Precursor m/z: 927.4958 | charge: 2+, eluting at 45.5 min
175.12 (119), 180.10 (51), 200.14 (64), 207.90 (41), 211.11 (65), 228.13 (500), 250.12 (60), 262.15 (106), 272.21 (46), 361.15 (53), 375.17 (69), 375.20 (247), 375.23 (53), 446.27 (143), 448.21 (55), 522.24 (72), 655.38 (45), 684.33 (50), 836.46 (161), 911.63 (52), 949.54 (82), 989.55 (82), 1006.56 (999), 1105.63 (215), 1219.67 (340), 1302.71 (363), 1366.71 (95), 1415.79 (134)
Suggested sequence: LNFLM[Oxidation]NVGLNYLALSR - firm, 99%
PTMs: oxidation on M5; Formula: C84H136N22O23S; Calculated monoisotopic mass: 1852.9869 Da; Mass error: -5.3 ppm; Backbone bonds with an ion: 12 of 15; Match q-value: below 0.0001; Protein: UvrABC system protein A (Fjoh_4509, A5FBB4); Protein positions: 472-487; Taxon: Flavobacterium johnsoniae
Fragment ions:
175.12 119 y1
180.10 51 unknown
200.14 64 a2
207.90 41 unknown
211.11 65 b2-NH3
228.13 500 b2
250.12 60 unknown
262.15 106 y2
272.21 46 unknown
361.15 53 internal M[Oxidation]NV
375.17 69 internal LM[Oxidation]N
375.20 247 b3
375.23 53 y3
446.27 143 y4
448.21 55 internal GLNY
522.24 72 internal NFLM[Oxidation]
655.38 45 unknown
684.33 50 unknown
836.46 161 y7
911.63 52 unknown
949.54 82 y8
989.55 82 unknown
1006.56 999 y9
1105.63 215 y10
1219.67 340 y11
1302.71 363 y12-CH4SO
1366.71 95 y12
1415.79 134 y13-CH4SO

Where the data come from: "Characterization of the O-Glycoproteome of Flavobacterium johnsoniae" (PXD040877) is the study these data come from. The sample originates from Flavobacterium johnsoniae UW101. Protease: trypsin. Mass spectrometer: Orbitrap Fusion Lumos.